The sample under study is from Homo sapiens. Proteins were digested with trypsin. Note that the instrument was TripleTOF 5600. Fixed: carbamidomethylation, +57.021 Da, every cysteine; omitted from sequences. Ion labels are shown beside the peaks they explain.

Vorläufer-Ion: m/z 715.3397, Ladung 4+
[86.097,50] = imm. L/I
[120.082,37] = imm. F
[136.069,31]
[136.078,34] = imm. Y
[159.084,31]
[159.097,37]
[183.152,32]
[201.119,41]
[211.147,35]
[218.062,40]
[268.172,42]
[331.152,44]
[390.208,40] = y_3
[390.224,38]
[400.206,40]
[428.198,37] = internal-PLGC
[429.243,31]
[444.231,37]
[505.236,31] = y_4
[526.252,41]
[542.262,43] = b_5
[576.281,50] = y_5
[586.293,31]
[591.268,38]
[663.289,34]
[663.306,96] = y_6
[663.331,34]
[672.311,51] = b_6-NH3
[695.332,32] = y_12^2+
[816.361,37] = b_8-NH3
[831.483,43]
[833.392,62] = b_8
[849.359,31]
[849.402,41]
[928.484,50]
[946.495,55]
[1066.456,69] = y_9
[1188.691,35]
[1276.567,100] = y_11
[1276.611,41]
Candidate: QLGENFSGIYCSLLPLGCWSADSQR 0.90
Formula: C124H188N34O40S2 | Monoisotopic mass: 2857.3163 Da | Mass error: +4.7 ppm | Intensity explained: 45% | Backbone bonds with an ion: 9 of 24 | Protein match: Acylamino-acid-releasing enzyme (APEH, P13798) | Measured neutral mass: 2857.330 Da | Residues the ladder does not order: Q1-N5, F6-G8, I9-L13, P15-L16, G17-W19, S23-R25